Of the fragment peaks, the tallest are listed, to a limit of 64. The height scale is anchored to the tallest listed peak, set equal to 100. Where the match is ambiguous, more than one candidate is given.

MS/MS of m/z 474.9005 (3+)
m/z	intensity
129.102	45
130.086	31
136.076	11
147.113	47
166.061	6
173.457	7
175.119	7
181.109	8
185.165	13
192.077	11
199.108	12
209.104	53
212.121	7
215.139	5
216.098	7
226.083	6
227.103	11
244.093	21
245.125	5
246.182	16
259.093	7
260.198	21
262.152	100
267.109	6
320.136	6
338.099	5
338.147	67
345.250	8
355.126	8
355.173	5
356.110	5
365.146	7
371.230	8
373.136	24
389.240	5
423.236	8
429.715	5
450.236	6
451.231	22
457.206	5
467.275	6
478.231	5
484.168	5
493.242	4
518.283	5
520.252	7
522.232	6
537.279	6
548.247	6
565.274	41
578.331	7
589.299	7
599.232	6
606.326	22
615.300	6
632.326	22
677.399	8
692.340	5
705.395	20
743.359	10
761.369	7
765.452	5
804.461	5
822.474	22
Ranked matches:
  AHEINPENEEIK [0.99]
Chemical formula: C60H95N17O23; Calculated monoisotopic mass: 1421.6787 Da; Error: +0.7 ppm; Intensity explained: 60%; Cleavages seen: 10 of 11; From protein: Tetratricopeptide repeat protein (HMPREF0397_0477, D5RB92); Residues: 95-106; Order not fixed by the main ion series: A1-H2
Peak annotations:
mz,ion
129.102,y1-H2O
130.086,y1-NH3
147.113,y1
181.109,a2
199.108,int(PE-CO)
209.104,b2
216.098,int(EN-CO)
226.083,int(EN-H2O)
227.103,int(PE)
244.093,int(EN)
259.093,int(EE)
260.198,y2
267.109,int(HE)
320.136,b3-H2O
338.147,b3
355.126,int(ENE-H2O)
371.230,y3-H2O
373.136,int(ENE)
389.240,y3
423.236,a4
429.715,y7^2
451.231,b4
518.283,y4
537.279,a5
548.247,b5-NH3
565.274,b5
599.232,int(PENEE)
615.300,y5-NH3
632.326,y5
743.359,y6-H2O
761.369,y6
Looks chimeric with: KGSYGIVVK (2+), giving y2 246.182, y3 345.250, b5 493.242, b6 606.326, b7 705.395, y7 765.452, b8 804.461, y8 822.474

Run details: Species sampled: Fusobacterium nucleatum subsp. nucleatum ATCC 23726. Conditions of this sample: strain: ATCC 23726; material: cells; genome: NZ_CP028109.1. For digestion, trypsin was used. Peptides were fragmented with HCD and the spectra were recorded on Orbitrap Fusion.